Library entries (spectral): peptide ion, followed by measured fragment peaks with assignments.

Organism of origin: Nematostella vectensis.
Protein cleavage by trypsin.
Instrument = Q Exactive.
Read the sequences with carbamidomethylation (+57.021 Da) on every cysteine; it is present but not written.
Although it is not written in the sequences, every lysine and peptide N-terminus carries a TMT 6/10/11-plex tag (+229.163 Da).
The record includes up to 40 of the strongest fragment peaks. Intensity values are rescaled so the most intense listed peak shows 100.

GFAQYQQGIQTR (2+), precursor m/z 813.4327
101.071	12	imm Q
112.086	6	imm R-NH3
120.080	7	imm F
136.075	12	imm Y
140.046	17	?
158.090	10	y1-NH3+
175.116	29	y1+
186.150	7	?
230.167	70	intact tag
259.137	7	y2-NH3+
259.196	6	a1+
276.166	6	y2+
287.191	22	b1+
369.185	7	?
376.274	12	?
387.197	6	y3-NH3+
404.224	5	y3+
406.264	17	a2+
434.259	21	b2+
505.292	14	b3+
574.328	9	y5+
605.358	7	a4+
633.353	31	b4+
641.416	13	?
665.378	7	?
768.422	6	a5+
796.416	14	b5+
924.473	9	b6+
993.508	7	y8+
1052.533	6	b7+
1109.553	17	b8+
1121.568	6	y9+
1192.601	8	y10+
1223.641	8	?
1340.673	10	?
1397.696	19	?
1454.718	15	?
1469.730	18	?
1471.741	100	?
1608.837	9	?
Match confidence: 99%

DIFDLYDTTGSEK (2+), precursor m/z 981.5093
110.071	15	?
140.047	19	?
156.076	7	?
158.136	8	?
175.118	18	?
176.159	21	?
188.159	11	?
230.169	96	intact tag
248.180	7	?
271.143	22	?
273.211	7	?
345.196	73	b1+
376.275	46	y1+
390.200	6	?
430.285	22	a2+
458.280	35	b2+
473.326	7	?
505.317	11	y2+
577.353	6	a3+
592.349	10	y3+
605.347	20	b3+
649.369	20	y4+
720.374	100	b4+
750.416	15	y5+
833.457	30	b5+
851.464	43	y6+
959.490	8	?
966.489	24	y7+
996.519	13	b6+
1111.548	34	b7+
1129.553	25	y8+
1242.638	33	y9+
1357.669	12	y10+
1504.732	14	y11+
1617.800	6	?
1732.835	6	?
1786.859	9	?
1803.875	8	?
1804.872	37	?
1943.993	16	?
Match confidence: 99%

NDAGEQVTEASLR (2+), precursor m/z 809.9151
138.054	8	?
140.047	28	?
158.092	13	y1-NH3+
173.128	8	VT-CO internal
175.118	60	y1+
176.159	13	?
188.159	9	?
201.123	7	VT internal
230.169	47	intact tag
316.217	7	a1+
344.212	21	b1+
358.207	8	y3-NH3+
358.673	8	?
387.254	7	?
446.271	35	y4+
459.239	73	b2+
472.236	8	?
522.760	10	?
530.276	17	b3+
541.344	9	?
587.298	11	b4+
676.361	9	y6+
716.339	30	b5+
844.397	51	b6+
903.486	18	y8+
943.465	23	b7+
1026.502	17	b8-H2O+
1044.511	9	b8+
1089.551	20	y10+
1160.587	65	y11+
1173.556	16	b9+
1244.591	10	b10+
1275.613	18	y12+
1331.622	7	b11+
1389.655	14	?
1443.672	15	?
1460.692	30	?
1461.691	100	?
1574.791	9	?
1600.807	22	?
Match confidence: 99%

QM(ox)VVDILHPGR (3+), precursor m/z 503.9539
110.071	85	imm H
112.087	7	imm R-NH3
120.080	8	?
158.092	11	y1-NH3+
175.118	65	y1+
215.102	8	VD internal
230.169	12	intact tag
232.139	7	y2+
251.149	8	LH internal
312.166	17	y3-NH3+
329.192	100	y3+
358.227	29	b1+
413.270	13	?
441.264	13	b2-CH4SO+
466.251	68	y4+
473.282	8	?
512.337	21	?
540.332	17	b3-CH4SO+
556.318	11	?
576.336	21	a3+
579.334	29	y5+
604.330	30	b3+
634.385	8	?
669.402	16	?
692.417	14	y6+
703.399	9	b4+
705.422	12	?
749.412	18	?
754.427	54	b5-CH4SO+
760.379	13	?
777.406	45	?
807.444	30	y7+
818.424	40	b5+
862.496	8	?
867.510	13	b6-CH4SO+
931.509	12	b6+
1087.569	24	?
1172.657	7	?
1288.673	20	?
1445.801	85	?
Match confidence: 99%